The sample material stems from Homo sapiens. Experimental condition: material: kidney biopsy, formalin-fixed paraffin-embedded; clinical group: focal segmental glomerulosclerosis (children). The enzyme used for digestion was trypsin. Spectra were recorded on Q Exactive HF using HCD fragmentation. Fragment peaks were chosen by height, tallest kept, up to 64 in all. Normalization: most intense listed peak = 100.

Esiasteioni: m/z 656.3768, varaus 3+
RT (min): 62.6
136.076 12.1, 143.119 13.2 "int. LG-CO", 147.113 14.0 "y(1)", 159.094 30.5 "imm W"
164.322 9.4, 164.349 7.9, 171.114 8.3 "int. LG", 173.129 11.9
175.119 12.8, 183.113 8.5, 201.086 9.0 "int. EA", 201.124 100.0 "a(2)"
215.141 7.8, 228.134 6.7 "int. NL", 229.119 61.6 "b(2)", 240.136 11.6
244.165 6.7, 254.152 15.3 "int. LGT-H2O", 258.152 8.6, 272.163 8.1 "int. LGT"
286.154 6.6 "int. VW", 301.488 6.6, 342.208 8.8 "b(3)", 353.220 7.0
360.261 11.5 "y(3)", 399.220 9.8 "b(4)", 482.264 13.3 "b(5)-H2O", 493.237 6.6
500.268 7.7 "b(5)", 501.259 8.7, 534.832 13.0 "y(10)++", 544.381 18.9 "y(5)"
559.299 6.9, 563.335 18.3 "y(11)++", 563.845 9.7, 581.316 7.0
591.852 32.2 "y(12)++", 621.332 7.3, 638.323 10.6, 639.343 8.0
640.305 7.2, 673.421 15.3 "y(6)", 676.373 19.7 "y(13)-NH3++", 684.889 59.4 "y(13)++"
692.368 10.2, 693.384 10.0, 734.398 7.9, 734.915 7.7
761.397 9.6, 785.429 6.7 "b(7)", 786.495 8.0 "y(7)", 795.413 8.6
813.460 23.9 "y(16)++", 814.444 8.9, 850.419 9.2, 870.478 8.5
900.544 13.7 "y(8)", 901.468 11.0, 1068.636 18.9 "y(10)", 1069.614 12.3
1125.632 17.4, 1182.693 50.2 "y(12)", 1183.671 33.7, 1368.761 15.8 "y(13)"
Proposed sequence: DLLGTVWGGPANLEAIAK(me)K
Certainty: 85%
Not ruled out: something unlisted, probability 15%
Calculated mass: 1966.0888 Da
Precursor error: +10.1 ppm
Share of listed intensity explained: 65%
Bond coverage: 14 of 18
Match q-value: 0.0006
Protein match: Ethylmalonyl-CoA decarboxylase (ECHDC1, Q9NTX5)
Organism: Homo sapiens
Residues whose order the peaks leave open: D1-L2, P10-A11, A15-I16, A17-K18